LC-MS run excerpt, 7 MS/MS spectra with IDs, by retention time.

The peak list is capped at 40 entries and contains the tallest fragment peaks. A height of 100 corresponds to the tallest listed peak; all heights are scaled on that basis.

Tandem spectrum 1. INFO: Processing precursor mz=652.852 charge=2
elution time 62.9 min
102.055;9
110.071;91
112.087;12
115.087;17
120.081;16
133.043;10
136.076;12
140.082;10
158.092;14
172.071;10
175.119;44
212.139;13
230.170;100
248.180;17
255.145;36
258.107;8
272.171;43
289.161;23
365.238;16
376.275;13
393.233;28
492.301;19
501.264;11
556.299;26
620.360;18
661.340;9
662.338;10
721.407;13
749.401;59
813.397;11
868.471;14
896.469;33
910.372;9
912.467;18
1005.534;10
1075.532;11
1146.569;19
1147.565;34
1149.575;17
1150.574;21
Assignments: immonium E (102.055), immonium H (110.071), immonium R-NH3 (112.087), immonium F (120.081), immonium Y (136.076), y1-NH3 (158.092), y1 (175.119), whole tag (230.170), y2-NH3 (255.145), internal QE (258.107), y2 (272.171), a1 (365.238), b1 (393.233), b2 (492.301), y4 (556.299), b3 (620.360), a4 (721.407), b4 (749.401), y6 (813.397), a5 (868.471), b5 (896.469), y7 (912.467)
ID: [+229.1629]-YVQEFHPR
ID confidence: high

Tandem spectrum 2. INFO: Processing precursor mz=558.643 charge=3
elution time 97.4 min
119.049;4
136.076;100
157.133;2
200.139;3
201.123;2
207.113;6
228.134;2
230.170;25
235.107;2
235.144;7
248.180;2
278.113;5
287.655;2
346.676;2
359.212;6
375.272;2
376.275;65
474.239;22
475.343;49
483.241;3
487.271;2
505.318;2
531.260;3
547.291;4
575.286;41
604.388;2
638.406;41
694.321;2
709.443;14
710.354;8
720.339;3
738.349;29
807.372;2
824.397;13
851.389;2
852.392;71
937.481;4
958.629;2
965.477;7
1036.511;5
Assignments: immonium Y (136.076), internal NL-CO (200.139), internal AY-CO (207.113), internal NL (228.134), whole tag (230.170), internal AY (235.107), internal YN (278.113), b1 (359.212), y1 (376.275), b2 (474.239), y2 (475.343), a3 (547.291), b3 (575.286), y3 (638.406), y4 (709.443), a4 (710.354), b4-H2O (720.339), b4 (738.349), a5 (824.397), b5 (852.392), a6 (937.481), b6 (965.477), b7 (1036.511)
ID: [+229.1629]-EDTYNLAYVK[+229.1629]
ID confidence: high

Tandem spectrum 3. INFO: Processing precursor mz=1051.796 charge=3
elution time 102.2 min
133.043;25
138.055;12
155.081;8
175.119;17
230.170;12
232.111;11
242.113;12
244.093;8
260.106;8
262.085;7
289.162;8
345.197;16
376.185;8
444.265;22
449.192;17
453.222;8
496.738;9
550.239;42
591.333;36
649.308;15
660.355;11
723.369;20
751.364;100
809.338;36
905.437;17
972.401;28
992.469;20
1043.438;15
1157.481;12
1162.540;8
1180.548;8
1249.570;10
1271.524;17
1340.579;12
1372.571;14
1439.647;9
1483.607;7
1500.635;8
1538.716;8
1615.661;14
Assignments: immonium C(cam) (133.043), internal PG (155.081), y1 (175.119), whole tag (230.170), internal C[+57.0215]V-CO (232.111), internal PGS (242.113), internal DQ (244.093), internal C[+57.0215]V (260.106), internal TC[+57.0215] (262.085), y2 (289.162), b1 (345.197), b2 (444.265), y3 (449.192), y4 (550.239), b3 (591.333), y5 (649.308), a4 (723.369), b4 (751.364), y6 (809.338), b6 (905.437), y7 (972.401), b7 (992.469), y8 (1043.438), y9 (1157.481), b9-H2O (1162.540), b9 (1180.548), y10 (1271.524), b10 (1340.579), y11 (1372.571), b11 (1439.647), y12-NH3 (1483.607), y12 (1500.635), b12 (1538.716), y13 (1615.661)
ID: [+229.1629]-DVFC[+57.0215]PGSSTC[+57.0215]VVDQTNNAYC[+57.0215]VTC[+57.0215]NR
ID confidence: high

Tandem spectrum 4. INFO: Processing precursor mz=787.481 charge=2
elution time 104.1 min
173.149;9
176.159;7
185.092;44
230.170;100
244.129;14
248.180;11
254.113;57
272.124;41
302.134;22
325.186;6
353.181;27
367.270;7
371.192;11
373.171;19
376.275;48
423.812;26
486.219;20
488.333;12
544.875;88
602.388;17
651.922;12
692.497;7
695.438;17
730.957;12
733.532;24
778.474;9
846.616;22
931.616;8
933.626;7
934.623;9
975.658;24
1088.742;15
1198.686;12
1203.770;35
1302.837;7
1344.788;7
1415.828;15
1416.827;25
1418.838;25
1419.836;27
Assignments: b2 (185.092), whole tag (230.170), a3 (244.129), b3-H2O (254.113), b3 (272.124), internal SVD (302.134), b4-H2O (353.181), b4 (371.192), internal ASVD (373.171), y1 (376.275), b5 (486.219), y5++ (544.875), y6++ (602.388), y7++ (651.922), y8++ (695.438), y9++ (730.957), y2 (733.532), precursor-H2O++ (778.474), y3 (846.616), y4 (975.658), y5 (1088.742), b9 (1198.686), y6 (1203.770), y7 (1302.837)
ID: [+42.0106]-AASVDLELK[+229.1629]K[+229.1629]
ID confidence: high

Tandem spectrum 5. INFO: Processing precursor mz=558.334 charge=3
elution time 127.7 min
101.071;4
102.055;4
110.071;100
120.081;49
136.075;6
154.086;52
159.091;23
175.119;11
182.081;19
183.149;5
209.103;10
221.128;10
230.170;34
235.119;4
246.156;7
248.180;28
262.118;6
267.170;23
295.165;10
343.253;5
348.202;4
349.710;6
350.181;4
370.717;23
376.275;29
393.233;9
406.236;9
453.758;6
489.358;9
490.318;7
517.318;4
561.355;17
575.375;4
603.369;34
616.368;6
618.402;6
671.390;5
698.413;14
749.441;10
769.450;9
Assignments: immonium E (102.055), immonium H (110.071), immonium Y (136.075), whole tag (230.170), internal PLH (348.202), b4++ (370.717), y1 (376.275), b1 (393.233), b5++ (406.236), y2 (489.358), a3 (575.375), b3 (603.369), y3 (618.402), y4 (749.441)
ID: [+229.1629]-YPLHAIMEIK[+229.1629]
ID confidence: high

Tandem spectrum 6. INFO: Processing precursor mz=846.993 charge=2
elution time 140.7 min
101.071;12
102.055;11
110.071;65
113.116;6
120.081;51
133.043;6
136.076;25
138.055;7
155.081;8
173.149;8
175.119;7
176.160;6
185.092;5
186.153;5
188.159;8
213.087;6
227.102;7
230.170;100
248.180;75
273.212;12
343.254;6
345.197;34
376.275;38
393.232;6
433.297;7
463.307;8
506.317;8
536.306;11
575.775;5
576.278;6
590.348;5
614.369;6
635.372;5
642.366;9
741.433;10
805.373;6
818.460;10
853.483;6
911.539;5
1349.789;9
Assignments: immonium F (120.081), immonium C(cam) (133.043), whole tag (230.170), b1 (345.197), y1 (376.275), y2 (536.306), a4 (614.369), y3 (635.372), b4 (642.366), b5 (741.433), y5 (853.483), b7 (911.539)
ID: [+229.1629]-DPSLVVAFVC[+57.0215]K[+229.1629]
ID confidence: high

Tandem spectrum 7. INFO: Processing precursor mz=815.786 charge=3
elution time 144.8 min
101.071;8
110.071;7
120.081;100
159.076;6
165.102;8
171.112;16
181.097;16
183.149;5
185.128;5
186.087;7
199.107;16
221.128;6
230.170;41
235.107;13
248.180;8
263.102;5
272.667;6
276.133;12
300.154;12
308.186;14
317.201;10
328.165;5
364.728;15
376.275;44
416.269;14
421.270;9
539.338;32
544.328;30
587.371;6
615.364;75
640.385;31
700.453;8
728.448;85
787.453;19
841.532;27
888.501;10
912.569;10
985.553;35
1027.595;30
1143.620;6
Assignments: immonium Q (101.071), immonium F (120.081), internal GT (159.076), internal TP-CO (171.112), internal TP-H2O (181.097), internal AL (185.128), internal QG (186.087), internal TP (199.107), whole tag (230.170), internal DF-CO (235.107), internal DF (263.102), internal FQ (276.133), internal IAD (300.154), b1 (317.201), y1 (376.275), b2 (416.269), y2 (539.338), b3 (544.328), a4 (587.371), b4 (615.364), y3 (640.385), a5 (700.453), b5 (728.448), y4 (787.453), b6 (841.532), y5 (888.501), b7 (912.569), y6 (985.553), b8 (1027.595), y8 (1143.620)
ID: [+229.1629]-SVQALIADFQGTPTFTYK[+229.1629]
ID confidence: high

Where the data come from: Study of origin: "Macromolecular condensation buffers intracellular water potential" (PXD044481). Taxonomy: Mus musculus. Enzymatic digestion was performed using trypsin. Run on Q Exactive, fragmented with HCD.